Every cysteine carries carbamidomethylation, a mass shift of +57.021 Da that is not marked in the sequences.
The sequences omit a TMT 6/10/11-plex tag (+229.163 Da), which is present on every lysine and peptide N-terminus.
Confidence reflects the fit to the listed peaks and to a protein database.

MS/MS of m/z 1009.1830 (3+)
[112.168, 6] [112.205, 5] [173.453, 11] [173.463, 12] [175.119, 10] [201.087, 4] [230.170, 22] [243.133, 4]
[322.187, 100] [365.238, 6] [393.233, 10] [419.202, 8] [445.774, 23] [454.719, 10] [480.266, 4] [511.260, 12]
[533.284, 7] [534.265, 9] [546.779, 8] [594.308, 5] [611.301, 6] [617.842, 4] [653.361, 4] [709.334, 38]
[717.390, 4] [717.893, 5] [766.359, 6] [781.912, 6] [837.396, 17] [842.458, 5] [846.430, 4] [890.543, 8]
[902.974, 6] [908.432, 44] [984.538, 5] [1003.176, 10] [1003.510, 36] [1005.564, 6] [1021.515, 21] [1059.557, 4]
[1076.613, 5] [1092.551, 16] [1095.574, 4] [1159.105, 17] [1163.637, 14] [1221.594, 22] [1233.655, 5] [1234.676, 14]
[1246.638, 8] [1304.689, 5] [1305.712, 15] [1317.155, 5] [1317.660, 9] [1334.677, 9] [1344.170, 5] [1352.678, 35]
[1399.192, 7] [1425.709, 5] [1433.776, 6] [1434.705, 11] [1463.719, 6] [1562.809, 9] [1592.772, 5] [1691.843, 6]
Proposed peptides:
- YSNDGAALAELEEQAASAN(+0.98)KPNFR [0.70]
- YSNDGAALAELEEQAASANKPN(+0.98)FR [0.25]
The fragments leave the site open.
Source protein: A-kinase anchor protein 4 (AKAP4, Q5JQC9) | Position in protein: 714-737 | Neutral mass: 3024.527 Da
Fragment ions (first sequence): y1 (175.119), int. AE (201.087), tag ion (230.170), int. EL (243.133), y2 (322.187), a1 (365.238), b1 (393.233), y3-NH3 (419.202), y5++ (445.774), b2 (480.266), y4 (533.284), b3 (594.308), y9++ (617.842), y10++ (653.361), b4 (709.334), y11++ (717.390), y11++ isotope (717.893), b5 (766.359), y12++ (781.912), b6 (837.396), y13++ (846.430), y5 (890.543), y14++ (902.974), b7 (908.432), p-H2O+++ (1003.176), p-NH3+++ (1003.510), y6 (1005.564), b8 (1021.515), y17++ (1059.557), y7 (1076.613), b9 (1092.551), y20++ (1159.105), y8 (1163.637), b10 (1221.594), y9 (1234.676), y10 (1305.712), y23++ (1317.155), b11-NH3 (1317.660), b11 (1334.677), b22-NH3++ (1344.170), b22++ (1352.678), y11 (1433.776), b12 (1463.719), y12 (1562.809), b13 (1592.772), y13 (1691.843)

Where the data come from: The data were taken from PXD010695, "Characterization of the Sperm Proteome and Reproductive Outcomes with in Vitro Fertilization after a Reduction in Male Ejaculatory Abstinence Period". The sample derives from Homo sapiens. The protease here was trypsin. Mass spectrometer: Orbitrap Fusion. Fragmentation method: HCD.